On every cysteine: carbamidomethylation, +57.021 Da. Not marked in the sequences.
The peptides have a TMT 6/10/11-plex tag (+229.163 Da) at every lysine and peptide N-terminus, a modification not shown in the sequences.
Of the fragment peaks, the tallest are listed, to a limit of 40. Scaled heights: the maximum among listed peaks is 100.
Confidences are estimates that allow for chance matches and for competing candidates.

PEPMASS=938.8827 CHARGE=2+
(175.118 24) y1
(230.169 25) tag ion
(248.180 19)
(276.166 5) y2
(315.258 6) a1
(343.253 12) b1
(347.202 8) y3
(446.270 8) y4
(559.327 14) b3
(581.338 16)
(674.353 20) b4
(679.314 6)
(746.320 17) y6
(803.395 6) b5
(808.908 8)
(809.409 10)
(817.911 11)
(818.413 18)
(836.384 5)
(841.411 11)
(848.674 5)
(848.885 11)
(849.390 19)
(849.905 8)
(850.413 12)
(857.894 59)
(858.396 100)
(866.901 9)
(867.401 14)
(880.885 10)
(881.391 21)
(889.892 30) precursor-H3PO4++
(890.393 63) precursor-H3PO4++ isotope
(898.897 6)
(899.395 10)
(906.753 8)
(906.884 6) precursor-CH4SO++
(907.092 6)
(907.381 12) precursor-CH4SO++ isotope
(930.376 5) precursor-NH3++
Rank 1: LTDDEM(ox)T(ph)GY(ph)VATR, probability 0.99
Modifications: oxidation on M6, phosphorylation on T7 and phosphorylation on Y9
Mass error: -3.0 ppm
Matched intensity: 39%
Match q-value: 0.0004
Species: Danio rerio
Neutral mass: 1875.751 Da

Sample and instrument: Sampled organism(s): Danio rerio. Recorded for this sample: material: liver; extract: IMAC phosphopeptide enrichment; tmt mix: wild type and elovl6 knockout livers. Enzyme: trypsin. Which instrument and fragmentation? Q Exactive Plus and HCD.